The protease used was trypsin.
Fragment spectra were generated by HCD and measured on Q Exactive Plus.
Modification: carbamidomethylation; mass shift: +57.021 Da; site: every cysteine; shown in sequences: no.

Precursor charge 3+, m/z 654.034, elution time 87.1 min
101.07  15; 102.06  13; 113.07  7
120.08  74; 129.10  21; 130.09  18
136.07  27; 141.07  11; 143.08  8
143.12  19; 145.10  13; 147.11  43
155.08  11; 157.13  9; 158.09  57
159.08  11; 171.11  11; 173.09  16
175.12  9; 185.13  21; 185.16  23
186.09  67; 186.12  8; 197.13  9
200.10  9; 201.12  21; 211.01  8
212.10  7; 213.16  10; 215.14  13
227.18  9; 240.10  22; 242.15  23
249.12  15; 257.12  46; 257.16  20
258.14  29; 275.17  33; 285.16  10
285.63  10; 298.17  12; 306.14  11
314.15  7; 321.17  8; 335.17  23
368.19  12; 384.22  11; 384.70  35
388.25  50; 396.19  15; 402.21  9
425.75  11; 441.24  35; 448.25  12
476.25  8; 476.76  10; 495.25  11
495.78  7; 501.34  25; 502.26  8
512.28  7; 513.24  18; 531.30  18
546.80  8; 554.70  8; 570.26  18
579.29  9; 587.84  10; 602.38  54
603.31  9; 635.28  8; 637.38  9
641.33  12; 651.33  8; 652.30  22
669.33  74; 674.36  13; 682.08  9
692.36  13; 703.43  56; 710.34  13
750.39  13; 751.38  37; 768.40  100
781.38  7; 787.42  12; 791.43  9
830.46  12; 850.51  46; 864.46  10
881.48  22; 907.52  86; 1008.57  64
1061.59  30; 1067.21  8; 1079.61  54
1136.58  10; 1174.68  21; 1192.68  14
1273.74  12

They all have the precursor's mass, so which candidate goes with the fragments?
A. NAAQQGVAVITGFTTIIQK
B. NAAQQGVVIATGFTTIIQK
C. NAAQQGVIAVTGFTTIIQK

Chosen: B (NAAQQGVVIATGFTTIIQK). b and y ions with a match: 15 for A, 19 for B and 15 for C.

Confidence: 99%
Explained peaks: {"imm Q": 101.07, "imm F": 120.08, "y1-H2O+": 129.10, "y1-NH3+": 130.09, "internal-TG-H2O": 141.07, "internal-AA": 143.08, "internal-AT-CO": 145.10, "y1+": 147.11, "internal-AT-H2O": 155.08, "internal-IA-CO": 157.13, "a2+": 158.09, "internal-TG": 159.08, "internal-AT": 173.09, "internal-IA": 185.13, "internal-VI-CO": 185.16, "b2+": 186.09, "internal-TI-H2O": 197.13, "internal-AQ": 200.10, "internal-VI": 213.16, "internal-TI": 215.14, "internal-II": 227.18, "b3-NH3+": 240.10, "internal-IQ": 242.15, "internal-FT": 249.12, "b3+": 257.12, "y2-H2O+": 257.16, "y2-NH3+": 258.14, "y2+": 275.17, "internal-QGV": 285.16, "internal-TGF": 306.14, "internal-QQG": 314.15, "internal-QGVV": 384.22, "y3+": 388.25, "y7++": 425.75, "y9-H2O++": 495.78, "y4+": 501.34, "b5+": 513.24, "y10-H2O++": 531.30, "b6+": 570.26, "y11-H2O++": 587.84, "y5+": 602.38, "y12-H2O++": 637.38, "a7+": 641.33, "b7-NH3+": 652.30, "b7+": 669.33, "y6+": 703.43, "b8-H2O+": 750.39, "b8-NH3+": 751.38, "b8+": 768.40, "y7+": 850.51, "b9-NH3+": 864.46, "b9+": 881.48, "y8+": 907.52, "y9+": 1008.57, "y10-H2O+": 1061.59, "y10+": 1079.61, "y11-H2O+": 1174.68, "y11+": 1192.68, "y12-H2O+": 1273.74}